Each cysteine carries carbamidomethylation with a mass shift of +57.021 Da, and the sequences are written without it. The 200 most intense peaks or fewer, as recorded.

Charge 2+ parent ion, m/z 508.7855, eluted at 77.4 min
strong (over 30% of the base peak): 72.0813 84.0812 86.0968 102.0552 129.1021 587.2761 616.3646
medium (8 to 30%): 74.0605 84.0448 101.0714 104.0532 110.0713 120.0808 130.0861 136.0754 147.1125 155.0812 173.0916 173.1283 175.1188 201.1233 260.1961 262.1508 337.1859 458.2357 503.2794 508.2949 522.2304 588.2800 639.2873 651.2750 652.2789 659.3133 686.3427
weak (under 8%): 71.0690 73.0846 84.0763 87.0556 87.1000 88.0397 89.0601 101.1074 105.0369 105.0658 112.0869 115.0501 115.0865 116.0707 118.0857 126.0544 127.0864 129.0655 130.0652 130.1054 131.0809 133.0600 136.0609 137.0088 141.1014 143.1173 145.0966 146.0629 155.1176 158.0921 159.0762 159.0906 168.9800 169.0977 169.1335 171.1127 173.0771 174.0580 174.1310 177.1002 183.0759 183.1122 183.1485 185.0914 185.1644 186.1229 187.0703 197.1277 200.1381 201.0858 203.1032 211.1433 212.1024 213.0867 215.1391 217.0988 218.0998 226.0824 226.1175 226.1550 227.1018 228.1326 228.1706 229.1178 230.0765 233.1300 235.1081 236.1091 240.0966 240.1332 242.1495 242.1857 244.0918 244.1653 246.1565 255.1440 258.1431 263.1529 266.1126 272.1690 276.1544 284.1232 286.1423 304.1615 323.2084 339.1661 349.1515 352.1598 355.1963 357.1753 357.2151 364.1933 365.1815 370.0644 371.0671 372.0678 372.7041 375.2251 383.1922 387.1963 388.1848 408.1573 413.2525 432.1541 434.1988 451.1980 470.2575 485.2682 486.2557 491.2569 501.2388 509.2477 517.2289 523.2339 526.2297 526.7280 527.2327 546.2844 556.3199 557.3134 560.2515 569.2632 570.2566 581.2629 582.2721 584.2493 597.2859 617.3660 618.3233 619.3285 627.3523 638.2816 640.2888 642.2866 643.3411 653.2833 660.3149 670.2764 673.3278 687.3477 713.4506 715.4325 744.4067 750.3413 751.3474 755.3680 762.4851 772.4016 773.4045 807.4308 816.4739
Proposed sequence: EATVIQDLK (99%)
Modifications: none
Theoretical neutral mass: 1015.5550 Da
Precursor mass error: +1.4 ppm
Matched intensity: 45%
Backbone bonds with an ion: 7 of 8
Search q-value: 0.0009
Protein match: Early endosome antigen 1 (EEA1, A0A5F7ZEM7)
Location: 245-253
Peak annotations:
y1	147.1125
y2	260.1961
y3	375.2251
y4	503.2794
y5	616.3646
y6	715.4325
y7	816.4739
b2	201.0858
y1-18	129.1021
y1-17	130.0861
y2-18	242.1857
y3-18	357.2151
y4-18	485.2682
y4-17	486.2557
b2-18	183.0759
b3-18	284.1232
b4-18	383.1922
a1	102.0552
a2	173.0916
int(IQD)	357.1753
int(IQDL)	470.2575
Imm-V	72.0813
Imm-T	74.0605
Imm-E-18	84.0448
Imm-K-17	84.0812
Imm-L/I	86.0968
Imm-D	88.0397
Imm-Q	101.0714
Imm-K	101.1074
Imm-V iso1	73.0846
Imm-L/I iso1	87.1000
y1-18 iso1	130.1054
y5 iso1	617.3660
Looks chimeric with: VKEGMNIVEAM[+15.9949]ER (3+, m/z 507.92): y1 175.1188, b2 228.1706, y2 304.1615, y3 451.1980, y4 522.2304, y5 651.2750, b6 659.3133, y6 750.3413, b7 772.4016

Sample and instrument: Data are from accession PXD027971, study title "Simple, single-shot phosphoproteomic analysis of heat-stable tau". The study covers Macaca mulatta and Rattus norvegicus. Protein digestion was performed with trypsin. Data were collected on Q Exactive.